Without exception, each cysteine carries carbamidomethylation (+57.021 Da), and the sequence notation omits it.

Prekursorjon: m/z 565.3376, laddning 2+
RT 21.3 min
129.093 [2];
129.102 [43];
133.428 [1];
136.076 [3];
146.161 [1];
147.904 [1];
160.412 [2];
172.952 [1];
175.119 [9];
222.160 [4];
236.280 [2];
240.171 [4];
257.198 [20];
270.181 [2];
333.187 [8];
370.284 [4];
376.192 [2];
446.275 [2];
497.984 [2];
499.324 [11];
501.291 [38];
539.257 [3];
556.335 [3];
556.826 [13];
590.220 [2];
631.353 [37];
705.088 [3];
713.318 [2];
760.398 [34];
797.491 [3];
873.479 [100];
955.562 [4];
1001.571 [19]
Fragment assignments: 175.119 = y1, 240.171 = b2-NH3, 257.198 = b2, 333.187 = y3, 370.284 = b3, 446.275 = y4, 499.324 = b4, 501.291 = y9++, 556.826 = p-NH3++, 631.353 = y6, 760.398 = y7, 797.491 = b7, 873.479 = y8, 955.562 = b9, 1001.571 = y9
Proposed peptides:
1. KKLEGQISAR - almost certain
Chemical formula: C48H88N16O15; Monoisotopic mass: 1128.6615 Da; Matched intensity: 79%; Taxon: Homo sapiens; Neutral mass: 1128.661 Da; Order taken from the database: G5-Q6, S8-A9

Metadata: Sample species: Homo sapiens. The enzyme used for digestion was trypsin. Precursors were fragmented using HCD.